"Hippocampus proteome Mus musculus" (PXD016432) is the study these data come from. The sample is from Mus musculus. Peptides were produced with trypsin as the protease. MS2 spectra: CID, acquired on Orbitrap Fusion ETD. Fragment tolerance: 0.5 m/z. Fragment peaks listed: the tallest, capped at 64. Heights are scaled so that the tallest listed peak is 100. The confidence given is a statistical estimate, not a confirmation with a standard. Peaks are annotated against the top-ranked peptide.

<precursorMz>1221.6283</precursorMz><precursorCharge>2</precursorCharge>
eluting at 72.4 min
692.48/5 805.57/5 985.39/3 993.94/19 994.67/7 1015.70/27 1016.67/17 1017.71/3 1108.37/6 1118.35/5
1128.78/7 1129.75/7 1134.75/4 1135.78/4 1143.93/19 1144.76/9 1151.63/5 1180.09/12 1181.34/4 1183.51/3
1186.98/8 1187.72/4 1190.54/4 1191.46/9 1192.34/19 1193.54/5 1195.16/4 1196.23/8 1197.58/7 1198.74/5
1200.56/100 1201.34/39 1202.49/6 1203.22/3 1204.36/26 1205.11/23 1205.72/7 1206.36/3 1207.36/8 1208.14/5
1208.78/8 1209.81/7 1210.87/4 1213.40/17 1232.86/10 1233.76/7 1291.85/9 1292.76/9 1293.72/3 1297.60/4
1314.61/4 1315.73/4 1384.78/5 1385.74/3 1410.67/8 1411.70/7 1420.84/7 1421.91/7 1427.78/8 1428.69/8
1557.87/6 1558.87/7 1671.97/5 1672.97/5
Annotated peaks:
* 692.48 = y6
* 805.57 = y7 +L
* 1015.70 = y9 +PI
* 1128.78 = y10 +L
* 1291.85 = y11 +Y
* 1420.84 = y12 +E
* 1557.87 = y13 +H
* 1671.97 = y14 +N
* 993.94 = y17(2+) +NSL
* 1143.93 = y20(2+) +AND
* 1151.63 = b10
* 1314.61 = b11 +Y
* 1427.78 = b12 +L
* 1297.60 = b11-NH3
* 1410.67 = b12-NH3
* 994.67 = a9
* 1016.67 = y9 isotope
* 1292.76 = y11 isotope
* 1411.70 = b12-NH3 isotope
* 1428.69 = b12 isotope
* 1558.87 = y13 isotope
* 1672.97 = y14 isotope
Likeliest peptide: [Carbamyl]-IANDNSLNHEYLPILGLAEFR
Confidence: good, 85%
Modified residues: carbamylation on the N-terminus; Theoretical neutral mass: 2441.2339 Da; Explained intensity: 31%; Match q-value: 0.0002; Protein's organism: Mus musculus; Residues the ladder does not order: A2-D4, N5-L7, P13-I14, G16-R21